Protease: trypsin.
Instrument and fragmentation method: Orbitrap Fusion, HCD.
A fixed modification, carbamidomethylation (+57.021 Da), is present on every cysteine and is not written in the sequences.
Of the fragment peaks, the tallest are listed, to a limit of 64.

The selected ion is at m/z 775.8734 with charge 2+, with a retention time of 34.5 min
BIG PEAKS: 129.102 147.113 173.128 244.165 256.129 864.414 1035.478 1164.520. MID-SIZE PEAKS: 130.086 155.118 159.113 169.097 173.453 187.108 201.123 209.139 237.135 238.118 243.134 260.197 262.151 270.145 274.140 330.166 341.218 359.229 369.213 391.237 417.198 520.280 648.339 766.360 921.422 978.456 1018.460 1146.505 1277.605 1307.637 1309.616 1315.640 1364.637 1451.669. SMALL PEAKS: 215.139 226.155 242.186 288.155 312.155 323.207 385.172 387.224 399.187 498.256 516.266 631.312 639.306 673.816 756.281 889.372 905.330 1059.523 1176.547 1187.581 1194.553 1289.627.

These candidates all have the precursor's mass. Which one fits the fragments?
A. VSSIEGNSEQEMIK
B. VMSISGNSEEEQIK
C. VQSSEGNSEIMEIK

A
b and y ions matched to peaks: 17 for A, 3 for B and 4 for C.

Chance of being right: 0.99
Peak labels:
m/z 129.102: y1-H2O
m/z 130.086: y1-NH3
m/z 147.113: y1
m/z 159.113: a2
m/z 169.097: b2-H2O
m/z 173.128: internal SI-CO
m/z 187.108: b2
m/z 201.123: internal SI
m/z 215.139: internal IE-CO
m/z 242.186: y2-H2O
m/z 243.134: internal IE
m/z 256.129: b3-H2O
m/z 260.197: y2
m/z 270.145: internal SSI-H2O
m/z 274.140: b3
m/z 288.155: internal SSI
m/z 312.155: internal SIE-H2O
m/z 330.166: internal SIE
m/z 359.229: a4
m/z 369.213: b4-H2O
m/z 387.224: b4
m/z 391.237: y3
m/z 417.198: internal SSIE
m/z 498.256: b5-H2O
m/z 516.266: b5
m/z 520.280: y4
m/z 631.312: y5-NH3
m/z 639.306: y11++
m/z 648.339: y5
m/z 673.816: y12-H2O++
m/z 864.414: y7
m/z 978.456: y8
m/z 1018.460: y9-NH3
m/z 1035.478: y9
m/z 1146.505: y10-H2O
m/z 1164.520: y10
m/z 1277.605: y11
m/z 1364.637: y12
m/z 1451.669: y13